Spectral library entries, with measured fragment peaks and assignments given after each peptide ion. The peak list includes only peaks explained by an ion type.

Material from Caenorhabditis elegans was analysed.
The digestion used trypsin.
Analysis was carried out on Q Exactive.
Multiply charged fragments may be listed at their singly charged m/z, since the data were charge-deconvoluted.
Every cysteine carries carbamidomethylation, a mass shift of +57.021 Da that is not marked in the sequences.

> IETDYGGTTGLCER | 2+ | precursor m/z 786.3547
175.119 (369) y1,
215.139 (436) a2,
243.134 (476) b2,
304.160 (52) y2,
464.196 (256) y3,
557.250 (63) y10(2+),
634.301 (317) y5,
735.342 (300) y6,
836.390 (57) y7,
893.411 (450) y8,
950.435 (1000) y9,
1113.502 (426) y10,
1228.531 (156) y11,
1329.561 (452) y12
Certainty: 0.99

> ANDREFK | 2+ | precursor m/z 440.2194
147.113 (443) y1,
158.092 (42) a2,
169.061 (39) b2-17,
186.087 (126) b2,
230.077 (15) internal ND,
276.171 (34) y2-18,
286.150 (18) internal RE,
294.181 (382) y2,
301.114 (16) b3,
396.189 (69) y6-17(2+),
431.709 (45) prec-17(2+),
457.216 (135) b4,
515.223 (15) internal NDRE,
558.263 (238) a5,
569.230 (39) b5-17,
579.326 (84) y4,
586.257 (488) b5,
676.341 (27) y5-18,
677.329 (68) y5-17,
694.351 (263) y5,
705.332 (351) a6,
716.303 (15) b6-17,
733.324 (323) b6,
790.378 (16) y6-18,
791.367 (66) y6-17,
808.397 (436) y6,
879.432 (1000) prec
Certainty: 0.99